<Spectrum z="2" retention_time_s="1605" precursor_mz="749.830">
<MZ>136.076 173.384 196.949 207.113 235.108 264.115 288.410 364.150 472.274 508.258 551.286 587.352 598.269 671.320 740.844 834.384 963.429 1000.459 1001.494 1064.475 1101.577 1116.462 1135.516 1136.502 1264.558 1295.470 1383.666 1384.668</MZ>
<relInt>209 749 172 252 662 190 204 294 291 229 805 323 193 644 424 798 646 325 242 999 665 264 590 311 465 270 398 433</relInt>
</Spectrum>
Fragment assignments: y4 508.258, y5 671.320, y6 834.384, y7 963.429, y8 1064.475, y9 1135.516, y10 1264.558, b2 235.108, b3 364.150, a2 207.113, imm. Y 136.076
Best candidate: YAEATEYYSM[+15.9949]VR - very high
Modified residues: oxidation on M10 | Molecular formula: C66H95N15O23S | Calculated mass: 1497.6446 Da | Cleavages seen: 7 of 11 | Protein match: GTPase Der (der, A0A0D8FRW3) | Position in protein: 266-277 | Organism: Ferrimicrobium acidiphilum | Observed mass: 1497.645 Da

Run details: This one is from Ferrimicrobium acidiphilum DSM 19497. The study asks which respiratory proteins let the acidophilic actinobacterium Ferrimicrobium acidiphilum oxidise extracellular ferrous iron, combining in situ absorbance kinetics on intact cells with genomic and proteomic analysis. For the proteome, a single cell pellet was digested and fractionated offline into 12 fractions, each analysed by LC-MS/MS. Recorded for this sample: strain: DSM 19497; material: cells. Digestion enzyme: trypsin. Run on Orbitrap Fusion, fragmented with HCD.